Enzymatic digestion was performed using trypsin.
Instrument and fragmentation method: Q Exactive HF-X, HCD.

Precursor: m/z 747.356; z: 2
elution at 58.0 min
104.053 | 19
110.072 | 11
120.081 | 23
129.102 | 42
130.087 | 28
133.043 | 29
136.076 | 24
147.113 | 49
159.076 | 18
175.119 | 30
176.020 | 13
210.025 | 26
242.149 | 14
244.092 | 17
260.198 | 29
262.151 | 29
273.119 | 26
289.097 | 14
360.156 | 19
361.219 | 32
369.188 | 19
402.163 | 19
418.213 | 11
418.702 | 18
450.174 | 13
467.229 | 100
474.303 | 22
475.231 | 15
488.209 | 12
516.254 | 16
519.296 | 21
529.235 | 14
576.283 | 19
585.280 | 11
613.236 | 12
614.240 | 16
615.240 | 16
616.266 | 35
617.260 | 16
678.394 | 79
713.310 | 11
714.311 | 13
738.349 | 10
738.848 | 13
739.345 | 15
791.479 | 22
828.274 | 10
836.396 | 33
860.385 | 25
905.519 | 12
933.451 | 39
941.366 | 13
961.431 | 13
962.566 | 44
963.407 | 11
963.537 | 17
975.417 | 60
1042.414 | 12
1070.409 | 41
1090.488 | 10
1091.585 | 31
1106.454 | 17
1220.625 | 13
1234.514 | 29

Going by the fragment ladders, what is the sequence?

At charge 2+, a precursor m/z of 747.356 gives a neutral mass of 1492.697 Da.

y ladder, starting at 19.018 for water plus a proton, read from the C-terminus:
y1 147.113: +128.095 = K
y2 260.198: +113.085 = L/I
y4 519.296: +259.098 = tentatively C(+57.02) + V, or M + Q, order unknown
Between the last y ion and the whole peptide (MH+): 974.41 = a stretch of undetermined residues

The b series is read from the N-terminus and starts from a proton (1.007):
b(n) 529.235: +528.228 = a stretch of undetermined residues
b(n) 616.266: +87.031 = S
b(n) 713.310: +97.044 = P
b(n) 860.385: +147.075 = F
b(n) 975.417: +115.032 = D
b(n) 1106.454: +131.037 = M
b(n) 1234.514: +128.060 = Q
The last b ion falls 241.18 short of MH+ minus water, which corresponds to tentatively K + L/I, order unknown

Together the steps give {528.228}SPFDMQLK, with each open stretch written as its mass. I and L are not distinguished.

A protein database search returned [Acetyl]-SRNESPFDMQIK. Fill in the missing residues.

528.228 Da is [Acetyl]-SRNE, whose residues add up to 528.229.
Peptide mass: 1492.698 Da (calculated).

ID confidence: almost certain
Annotated peaks: b8 at 975.42, y1 at 147.11, y1-H2O at 129.10, b5 at 616.27, b10 at 1234.51, y2 at 260.20, y1-NH3 at 130.09, b7 at 860.39, F immonium at 120.08, y4 at 519.30, internal PFD at 360.16, M immonium at 104.05, b9 at 1106.45, p-NH3 2+ M+1 at 739.35, b4 at 529.24, p-NH3 2+ at 738.85, b8 2+ at 488.21, b6 at 713.31, p-H2O 2+ at 738.35
Likely interfering peptide: TGNEEGNIGFIVSR, 2+, precursor 746.87. Ions: b2 at 159.08, y1 at 175.12, y2 at 262.15, b3 at 273.12, y3 at 361.22, b4 at 402.16, y4 at 474.30, y6 at 678.39, y7 at 791.48, y8 at 905.52, y10 at 1091.59, y11 at 1220.63